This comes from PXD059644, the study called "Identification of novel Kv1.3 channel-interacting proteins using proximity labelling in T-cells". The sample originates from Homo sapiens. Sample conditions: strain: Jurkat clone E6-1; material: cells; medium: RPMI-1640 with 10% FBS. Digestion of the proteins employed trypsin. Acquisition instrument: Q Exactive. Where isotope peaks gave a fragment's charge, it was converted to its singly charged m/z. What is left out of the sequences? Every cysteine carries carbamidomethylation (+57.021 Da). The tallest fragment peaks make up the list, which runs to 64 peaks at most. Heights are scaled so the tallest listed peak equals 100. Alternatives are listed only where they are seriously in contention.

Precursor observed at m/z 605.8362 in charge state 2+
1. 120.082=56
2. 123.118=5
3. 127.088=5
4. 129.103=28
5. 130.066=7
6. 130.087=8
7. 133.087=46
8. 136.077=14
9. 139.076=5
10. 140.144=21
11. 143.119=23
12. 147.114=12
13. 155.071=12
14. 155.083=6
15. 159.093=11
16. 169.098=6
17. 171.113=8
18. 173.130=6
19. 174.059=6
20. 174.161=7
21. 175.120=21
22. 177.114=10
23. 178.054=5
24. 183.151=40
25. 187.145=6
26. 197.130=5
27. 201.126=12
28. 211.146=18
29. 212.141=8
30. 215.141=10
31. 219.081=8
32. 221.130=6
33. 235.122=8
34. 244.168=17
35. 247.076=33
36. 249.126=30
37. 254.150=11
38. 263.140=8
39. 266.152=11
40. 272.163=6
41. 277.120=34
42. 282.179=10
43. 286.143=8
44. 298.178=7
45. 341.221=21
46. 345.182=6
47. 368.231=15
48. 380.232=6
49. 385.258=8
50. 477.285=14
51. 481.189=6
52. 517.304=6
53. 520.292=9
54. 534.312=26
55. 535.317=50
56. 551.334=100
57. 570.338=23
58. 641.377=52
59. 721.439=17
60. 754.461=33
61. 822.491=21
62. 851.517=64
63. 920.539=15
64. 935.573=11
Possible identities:
* MDLPLAGQPLR - 99%
Mods: none | Monoisotopic mass: 1209.6540 Da | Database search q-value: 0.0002 | From protein: Capping protein, Arp2/3 and myosin-I linker protein 2 (CARMIL2, Q6F5E8)
Peak assignments:
175.120 y1
385.258 y3
570.338 y5
641.377 y6
754.461 y7
851.517 y8
247.076 b2
368.231 y3-NH3
219.081 a2